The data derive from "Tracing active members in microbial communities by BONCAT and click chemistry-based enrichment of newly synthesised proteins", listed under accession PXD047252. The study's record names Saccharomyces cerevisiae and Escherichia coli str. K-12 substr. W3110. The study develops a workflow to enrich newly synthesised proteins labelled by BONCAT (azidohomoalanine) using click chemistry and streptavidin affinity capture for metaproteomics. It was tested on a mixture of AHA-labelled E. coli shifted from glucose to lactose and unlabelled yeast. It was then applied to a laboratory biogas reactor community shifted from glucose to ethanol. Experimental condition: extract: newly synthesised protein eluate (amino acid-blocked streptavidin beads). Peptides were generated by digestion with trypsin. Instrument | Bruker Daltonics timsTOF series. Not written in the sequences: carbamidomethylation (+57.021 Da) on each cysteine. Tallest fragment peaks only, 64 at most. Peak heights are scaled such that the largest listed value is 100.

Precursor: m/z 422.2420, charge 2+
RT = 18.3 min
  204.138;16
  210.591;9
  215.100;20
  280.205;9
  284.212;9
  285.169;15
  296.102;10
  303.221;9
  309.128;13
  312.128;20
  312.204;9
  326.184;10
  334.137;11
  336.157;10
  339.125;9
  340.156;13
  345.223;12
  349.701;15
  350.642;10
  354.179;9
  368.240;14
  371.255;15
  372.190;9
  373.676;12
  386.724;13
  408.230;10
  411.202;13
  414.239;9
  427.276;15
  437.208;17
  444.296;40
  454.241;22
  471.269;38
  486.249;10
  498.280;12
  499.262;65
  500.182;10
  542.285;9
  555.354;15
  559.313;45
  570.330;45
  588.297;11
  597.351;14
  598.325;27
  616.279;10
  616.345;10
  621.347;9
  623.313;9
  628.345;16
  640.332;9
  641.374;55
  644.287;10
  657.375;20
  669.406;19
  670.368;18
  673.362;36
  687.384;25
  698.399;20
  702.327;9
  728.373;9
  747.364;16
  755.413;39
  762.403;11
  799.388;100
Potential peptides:
  AGRDVVAR - 98%
PTMs: none; Molecular formula: C34H62N14O11; Precursor mass error: -3.3 ppm; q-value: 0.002; Source protein: Succinate dehydrogenase flavoprotein subunit (sdhA, P0AC43); Cleavage: one end was not made by the enzyme; Order not shown by the fragments: G2-R3, A7-R8
What each peak is:
- 345.223: y3
- 444.296: y4
- 559.313: y5
- 386.724: y7²⁺
- 285.169: b3
- 499.262: b5
- 598.325: b6
- 542.285: y5-NH3
- 698.399: y6-NH3
- 349.701: y6-NH3²⁺
- 755.413: y7-NH3
- 326.184: b7-H2O²⁺
- 471.269: a5